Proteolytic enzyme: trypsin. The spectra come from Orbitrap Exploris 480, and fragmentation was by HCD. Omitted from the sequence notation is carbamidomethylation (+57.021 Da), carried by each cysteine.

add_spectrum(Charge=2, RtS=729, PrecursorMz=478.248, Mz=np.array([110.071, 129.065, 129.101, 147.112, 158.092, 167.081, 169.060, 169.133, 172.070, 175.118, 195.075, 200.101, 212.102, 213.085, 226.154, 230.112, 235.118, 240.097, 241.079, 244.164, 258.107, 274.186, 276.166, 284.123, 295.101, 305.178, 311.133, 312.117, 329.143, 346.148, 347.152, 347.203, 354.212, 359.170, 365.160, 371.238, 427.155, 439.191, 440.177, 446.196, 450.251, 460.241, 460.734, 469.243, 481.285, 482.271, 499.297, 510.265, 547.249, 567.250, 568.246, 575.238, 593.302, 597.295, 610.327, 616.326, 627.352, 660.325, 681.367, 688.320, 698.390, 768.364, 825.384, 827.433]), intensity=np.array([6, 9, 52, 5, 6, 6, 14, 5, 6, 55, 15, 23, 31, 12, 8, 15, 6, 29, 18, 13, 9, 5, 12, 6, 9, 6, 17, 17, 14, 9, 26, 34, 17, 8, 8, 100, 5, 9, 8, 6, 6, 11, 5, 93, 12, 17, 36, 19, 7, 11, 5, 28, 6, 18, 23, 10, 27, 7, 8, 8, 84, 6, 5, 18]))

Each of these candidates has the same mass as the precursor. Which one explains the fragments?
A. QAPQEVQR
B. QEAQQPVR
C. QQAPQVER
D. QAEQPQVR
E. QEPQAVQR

It is B, QEAQQPVR. The matched b and y ions number 3 for A, 9 for B, 2 for C, 7 for D and 4 for E.

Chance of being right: 99%
Interpreted peaks:
175.118,y1
274.186,y2
371.238,y3
499.297,y4
627.352,y5
698.390,y6
827.433,y7
258.107,b2
329.143,b3
158.092,y1-NH3
354.212,y3-NH3
481.285,y4-H2O
482.271,y4-NH3
610.327,y5-NH3
681.367,y6-NH3
240.097,b2-H2O
241.079,b2-NH3
311.133,b3-H2O
312.117,b3-NH3
439.191,b4-H2O
440.177,b4-NH3
567.250,b5-H2O
230.112,a2
469.243,prec-H2O^2
200.101,internal AQ
Likely interfering peptide: EGGNSYATR, charge 2, m/z 477.72; its peaks: y2 276.166, y3 347.203, y4 510.265, y5 597.295, y7 768.364, y8 825.384